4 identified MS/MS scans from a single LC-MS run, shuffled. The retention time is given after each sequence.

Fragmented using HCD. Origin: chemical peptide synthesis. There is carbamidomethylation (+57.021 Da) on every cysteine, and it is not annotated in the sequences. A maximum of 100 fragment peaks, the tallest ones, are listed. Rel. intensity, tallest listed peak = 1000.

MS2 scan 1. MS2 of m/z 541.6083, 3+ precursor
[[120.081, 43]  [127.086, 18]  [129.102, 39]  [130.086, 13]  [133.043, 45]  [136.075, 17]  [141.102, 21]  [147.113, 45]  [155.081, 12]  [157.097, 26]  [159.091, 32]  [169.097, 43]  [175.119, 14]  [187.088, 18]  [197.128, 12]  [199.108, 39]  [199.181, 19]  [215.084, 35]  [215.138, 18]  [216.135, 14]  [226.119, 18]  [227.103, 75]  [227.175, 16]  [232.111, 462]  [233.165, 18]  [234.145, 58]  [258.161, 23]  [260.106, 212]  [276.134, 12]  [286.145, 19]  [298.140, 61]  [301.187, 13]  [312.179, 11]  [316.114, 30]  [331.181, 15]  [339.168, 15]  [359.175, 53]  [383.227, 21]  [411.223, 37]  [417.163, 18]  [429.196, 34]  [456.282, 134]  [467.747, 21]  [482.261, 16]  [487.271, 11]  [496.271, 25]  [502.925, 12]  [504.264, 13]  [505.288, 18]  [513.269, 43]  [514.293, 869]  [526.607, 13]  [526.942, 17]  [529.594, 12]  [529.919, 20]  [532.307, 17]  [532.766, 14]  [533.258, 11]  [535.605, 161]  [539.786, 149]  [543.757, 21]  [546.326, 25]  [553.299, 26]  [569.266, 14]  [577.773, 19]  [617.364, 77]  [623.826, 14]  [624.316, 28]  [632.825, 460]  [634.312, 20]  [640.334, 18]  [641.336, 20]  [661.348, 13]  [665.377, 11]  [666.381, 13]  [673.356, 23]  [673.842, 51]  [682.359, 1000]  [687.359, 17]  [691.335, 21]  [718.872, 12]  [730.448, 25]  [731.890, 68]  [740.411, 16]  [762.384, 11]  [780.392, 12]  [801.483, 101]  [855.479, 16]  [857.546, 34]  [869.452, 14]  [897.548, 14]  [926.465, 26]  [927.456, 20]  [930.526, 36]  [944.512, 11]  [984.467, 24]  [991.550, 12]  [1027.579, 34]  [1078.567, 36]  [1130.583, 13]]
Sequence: CVVWSSLRNTWSK, confident, 99%
Interpreted peaks: 147.113 y1 +K; 234.145 y2 +S; 496.271 y8 2+; 1078.567 y9 +S; 539.786 y9 2+; 632.825 y10 2+ +W; 682.359 y11 2+ +V; 731.890 y12 2+ +V; 260.106 b2 +CV; 359.175 b3 +V; 129.102 y1-H2O; 130.086 y1-NH3; 216.135 y2-H2O; 623.826 y10-H2O 2+; 624.316 y10-NH3 2+; 673.356 y11-H2O 2+; 673.842 y11-NH3 2+; 133.043 a1; 232.111 a2; 331.181 a3; 535.605 precursor-H2O 3+; 159.091 W immonium
Eluted at 36.7 min

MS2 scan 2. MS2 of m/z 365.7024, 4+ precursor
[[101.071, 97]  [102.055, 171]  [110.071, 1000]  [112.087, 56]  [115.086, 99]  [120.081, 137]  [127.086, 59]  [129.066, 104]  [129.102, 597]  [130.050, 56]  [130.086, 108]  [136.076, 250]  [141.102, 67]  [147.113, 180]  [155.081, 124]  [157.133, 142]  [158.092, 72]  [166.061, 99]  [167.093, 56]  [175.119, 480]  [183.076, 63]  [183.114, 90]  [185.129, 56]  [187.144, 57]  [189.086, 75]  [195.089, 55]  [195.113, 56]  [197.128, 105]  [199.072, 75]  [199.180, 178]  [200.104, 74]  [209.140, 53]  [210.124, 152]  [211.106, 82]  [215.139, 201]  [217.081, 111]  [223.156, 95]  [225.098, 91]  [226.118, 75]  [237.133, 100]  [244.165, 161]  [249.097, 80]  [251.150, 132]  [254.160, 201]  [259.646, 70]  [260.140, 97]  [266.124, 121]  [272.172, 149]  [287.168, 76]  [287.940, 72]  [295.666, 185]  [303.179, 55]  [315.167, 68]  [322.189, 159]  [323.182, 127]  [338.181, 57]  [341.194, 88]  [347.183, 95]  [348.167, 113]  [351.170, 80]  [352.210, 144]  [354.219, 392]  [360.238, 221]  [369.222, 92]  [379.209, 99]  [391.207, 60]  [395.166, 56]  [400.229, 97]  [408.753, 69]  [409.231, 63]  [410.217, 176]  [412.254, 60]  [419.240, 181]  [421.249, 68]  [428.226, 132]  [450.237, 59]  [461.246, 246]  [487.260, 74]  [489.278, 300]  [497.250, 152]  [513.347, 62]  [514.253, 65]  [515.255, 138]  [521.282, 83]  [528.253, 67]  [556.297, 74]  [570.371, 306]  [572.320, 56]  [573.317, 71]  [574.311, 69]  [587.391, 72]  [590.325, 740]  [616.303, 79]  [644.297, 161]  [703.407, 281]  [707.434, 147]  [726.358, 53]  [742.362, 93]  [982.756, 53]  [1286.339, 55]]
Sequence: RPSSSEIITEGKR, confident, 99%
Interpreted peaks: 175.119 y1 +R; 360.238 y3 +GK; 489.278 y4 +E; 590.325 y5 +T; 295.666 y5 2+; 703.407 y6 +I; 352.210 y6 2+; 408.753 y7 2+ +I; 254.160 b2 +RP; 341.194 b3 +S; 428.226 b4 +S; 515.255 b5 +S; 644.297 b6 +E; 158.092 y1-NH3; 572.320 y5-H2O; 237.133 b2-NH3; 323.182 b3-H2O; 410.217 b4-H2O; 497.250 b5-H2O; 400.229 a4; 487.260 a5; 616.303 a6; 315.167 int EGK; 102.055 E immonium; 112.087 R-NH3 immonium
Eluted at 16.7 min

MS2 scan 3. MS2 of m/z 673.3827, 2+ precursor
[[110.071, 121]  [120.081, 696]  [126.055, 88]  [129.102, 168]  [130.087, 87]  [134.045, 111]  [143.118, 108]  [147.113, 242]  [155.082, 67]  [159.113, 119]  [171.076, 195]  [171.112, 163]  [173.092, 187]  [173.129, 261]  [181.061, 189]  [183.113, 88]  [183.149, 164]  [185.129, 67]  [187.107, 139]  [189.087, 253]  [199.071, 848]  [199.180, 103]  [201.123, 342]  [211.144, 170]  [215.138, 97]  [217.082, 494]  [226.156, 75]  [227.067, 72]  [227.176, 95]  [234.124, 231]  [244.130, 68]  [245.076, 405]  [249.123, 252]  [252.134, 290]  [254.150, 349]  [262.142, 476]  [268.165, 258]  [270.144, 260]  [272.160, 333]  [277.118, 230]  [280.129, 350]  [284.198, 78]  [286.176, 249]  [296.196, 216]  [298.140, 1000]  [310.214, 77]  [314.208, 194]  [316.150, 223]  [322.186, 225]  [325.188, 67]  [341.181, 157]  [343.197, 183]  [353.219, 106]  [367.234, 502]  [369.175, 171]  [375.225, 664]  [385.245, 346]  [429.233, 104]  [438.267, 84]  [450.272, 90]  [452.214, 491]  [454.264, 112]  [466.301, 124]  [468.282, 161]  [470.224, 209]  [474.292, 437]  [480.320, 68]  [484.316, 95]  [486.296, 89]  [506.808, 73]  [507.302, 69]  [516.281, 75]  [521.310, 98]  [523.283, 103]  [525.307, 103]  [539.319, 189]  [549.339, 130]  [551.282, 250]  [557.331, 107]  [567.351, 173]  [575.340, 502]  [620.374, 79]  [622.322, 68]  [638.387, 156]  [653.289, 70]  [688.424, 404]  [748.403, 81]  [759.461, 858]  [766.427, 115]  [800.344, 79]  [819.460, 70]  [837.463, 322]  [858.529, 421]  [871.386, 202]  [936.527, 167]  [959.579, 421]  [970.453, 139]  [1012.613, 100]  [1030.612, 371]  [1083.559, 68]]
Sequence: ESVATVALTVLDK, confident, 99%
Interpreted peaks: 147.113 y1 +K; 262.142 y2 +D; 375.225 y3 +L; 474.292 y4 +V; 575.340 y5 +T; 688.424 y6 +L; 759.461 y7 +A; 858.529 y8 +V; 959.579 y9 +T; 1030.612 y10 +A; 217.082 b2 +ES; 316.150 b3 +V; 129.102 y1-H2O; 130.087 y1-NH3; 244.130 y2-H2O; 557.331 y5-H2O; 1012.613 y10-H2O; 506.808 y10-H2O 2+; 507.302 y10-NH3 2+; 199.071 b2-H2O; 298.140 b3-H2O; 369.175 b4-H2O; 470.224 b5-H2O; 189.087 a2; 254.150 int VAT-H2O; 268.165 int ALT-H2O; 272.160 int VAT; 284.198 int VAL; 286.176 int ALT; 296.196 int LTV-H2O; 314.208 int LTV; 343.197 int ATVA; 385.245 int TVAL; 429.233 int TVLD
Eluted at 49.5 min

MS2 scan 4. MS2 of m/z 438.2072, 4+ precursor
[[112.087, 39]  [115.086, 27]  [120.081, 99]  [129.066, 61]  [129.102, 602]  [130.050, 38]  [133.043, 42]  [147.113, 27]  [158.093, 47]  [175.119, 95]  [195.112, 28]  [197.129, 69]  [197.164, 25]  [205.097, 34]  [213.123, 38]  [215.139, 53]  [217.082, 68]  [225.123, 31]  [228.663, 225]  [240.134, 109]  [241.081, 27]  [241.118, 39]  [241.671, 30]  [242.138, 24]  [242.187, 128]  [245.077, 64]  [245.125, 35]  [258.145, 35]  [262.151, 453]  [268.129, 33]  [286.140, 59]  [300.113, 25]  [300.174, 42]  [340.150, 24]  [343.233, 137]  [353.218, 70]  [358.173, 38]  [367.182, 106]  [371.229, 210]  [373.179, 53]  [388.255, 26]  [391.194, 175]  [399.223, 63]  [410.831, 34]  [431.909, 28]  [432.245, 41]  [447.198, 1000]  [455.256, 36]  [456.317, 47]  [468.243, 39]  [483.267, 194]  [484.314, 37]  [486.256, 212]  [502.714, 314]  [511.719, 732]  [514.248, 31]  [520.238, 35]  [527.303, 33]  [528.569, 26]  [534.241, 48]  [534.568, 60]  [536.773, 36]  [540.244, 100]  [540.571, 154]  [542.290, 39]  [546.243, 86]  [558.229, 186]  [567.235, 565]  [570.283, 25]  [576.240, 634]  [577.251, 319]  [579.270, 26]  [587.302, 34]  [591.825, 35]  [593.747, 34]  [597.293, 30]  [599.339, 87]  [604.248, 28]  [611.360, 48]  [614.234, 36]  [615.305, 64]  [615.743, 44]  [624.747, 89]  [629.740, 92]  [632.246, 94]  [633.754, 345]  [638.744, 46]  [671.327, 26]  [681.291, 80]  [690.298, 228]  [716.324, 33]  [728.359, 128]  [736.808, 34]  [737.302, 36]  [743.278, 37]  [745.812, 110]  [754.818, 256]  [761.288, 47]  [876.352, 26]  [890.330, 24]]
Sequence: LKEIDEECRGEESR, confident, 99%
Interpreted peaks: 175.119 y1 +R; 262.151 y2 +S; 391.194 y3 +E; 520.238 y4 +E; 577.251 y5 +G; 367.182 y6 2+ +R; 245.125 y6 3+; 447.198 y7 2+ +C; 511.719 y8 2+ +E; 576.240 y9 2+ +E; 633.754 y10 2+ +D; 690.298 y11 2+ +I; 754.818 y12 2+ +E; 546.243 y13 3+ +K; 242.187 b2 +LK; 371.229 b3 +E; 484.314 b4 +I; 599.339 b5 +D; 300.174 b5 2+; 158.093 y1-NH3; 373.179 y3-H2O; 716.324 y6-NH3; 358.173 y6-H2O 2+; 876.352 y7-NH3; 502.714 y8-H2O 2+; 567.235 y9-H2O 2+; 624.747 y10-H2O 2+; 681.291 y11-H2O 2+; 745.812 y12-H2O 2+; 353.218 b3-H2O; 343.233 a3; 456.317 a4; 217.082 int ES; 240.134 int KE-H2O; 245.077 int DE; 258.145 int KE; 486.256 int KEID; 112.087 R-NH3 immonium; 133.043 C(cam) immonium
Eluted at 16.1 min